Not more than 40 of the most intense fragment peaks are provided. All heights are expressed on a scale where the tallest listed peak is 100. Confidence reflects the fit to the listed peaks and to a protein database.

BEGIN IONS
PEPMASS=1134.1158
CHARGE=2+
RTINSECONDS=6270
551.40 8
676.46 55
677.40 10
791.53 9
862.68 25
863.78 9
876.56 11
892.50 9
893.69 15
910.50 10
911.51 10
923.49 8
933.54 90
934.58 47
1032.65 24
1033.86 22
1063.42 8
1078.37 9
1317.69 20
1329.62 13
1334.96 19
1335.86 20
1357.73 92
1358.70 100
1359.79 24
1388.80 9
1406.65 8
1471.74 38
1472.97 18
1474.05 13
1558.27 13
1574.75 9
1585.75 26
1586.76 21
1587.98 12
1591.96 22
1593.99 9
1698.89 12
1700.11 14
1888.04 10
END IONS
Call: AIGVDLLNNPDLVAADPVVSFK (prob. 90%)
Chemical formula: C103H167N25O32
Precursor error: -1.7 ppm
Explained intensity: 64%
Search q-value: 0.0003
Residues the ladder does not order: A1-L6, P10-L12, P17-K22
Labelled peaks:
b6-H2O 551.40
y6 676.46
y6 iso1 677.40
y7 791.53
y8 862.68
y8 iso1 863.78
b9-H2O 892.50
b9-NH3 893.69
b9 910.50
y9 933.54
y9 iso1 934.58
y10 1032.65
b13-NH3 1317.69
b13 1334.96
y13 1357.73
b14-NH3 1388.80
y14 1471.74
b16-NH3 1574.75
y15 1585.75
y15 iso1 1586.76
b16 1591.96
y16 1698.89

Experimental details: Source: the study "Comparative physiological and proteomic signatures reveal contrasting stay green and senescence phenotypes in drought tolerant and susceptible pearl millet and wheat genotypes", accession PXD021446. Species listed for the study: Triticum aestivum and [Pennisetum] glaucum subsp. monodii. Recorded for this sample: extract: total protein, SDS-PAGE pre-fractionated, in-gel tryptic digest. Digestion protease: trypsin. Acquired on LTQ Orbitrap Elite with CID. Expect fragment mass errors of up to 0.5 m/z.